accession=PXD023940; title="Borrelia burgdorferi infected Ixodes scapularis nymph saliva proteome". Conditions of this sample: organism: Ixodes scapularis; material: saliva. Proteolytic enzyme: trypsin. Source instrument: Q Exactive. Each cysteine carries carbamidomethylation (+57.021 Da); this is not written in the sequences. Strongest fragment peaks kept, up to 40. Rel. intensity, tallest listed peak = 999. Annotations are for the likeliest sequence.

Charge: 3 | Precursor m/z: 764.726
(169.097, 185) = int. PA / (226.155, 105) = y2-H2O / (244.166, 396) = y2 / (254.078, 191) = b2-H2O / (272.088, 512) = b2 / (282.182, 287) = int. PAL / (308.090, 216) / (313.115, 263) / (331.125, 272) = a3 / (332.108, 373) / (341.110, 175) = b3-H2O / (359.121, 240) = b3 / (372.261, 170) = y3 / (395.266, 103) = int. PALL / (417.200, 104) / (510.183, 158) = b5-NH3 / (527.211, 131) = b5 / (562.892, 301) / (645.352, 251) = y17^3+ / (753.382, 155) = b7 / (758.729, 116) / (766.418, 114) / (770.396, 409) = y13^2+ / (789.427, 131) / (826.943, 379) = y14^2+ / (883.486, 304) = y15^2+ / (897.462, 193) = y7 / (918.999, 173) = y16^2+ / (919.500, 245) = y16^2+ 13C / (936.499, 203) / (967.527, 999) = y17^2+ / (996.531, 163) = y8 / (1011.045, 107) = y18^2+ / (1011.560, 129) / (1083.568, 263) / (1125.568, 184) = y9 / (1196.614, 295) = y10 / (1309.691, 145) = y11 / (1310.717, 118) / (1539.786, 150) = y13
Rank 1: (+27.99)-ENSPALLTELAEVCEHVKPK
Estimated probability: 0.80
Alternatives: other (confidence 0.20)
Neutral mass: 2291.156 Da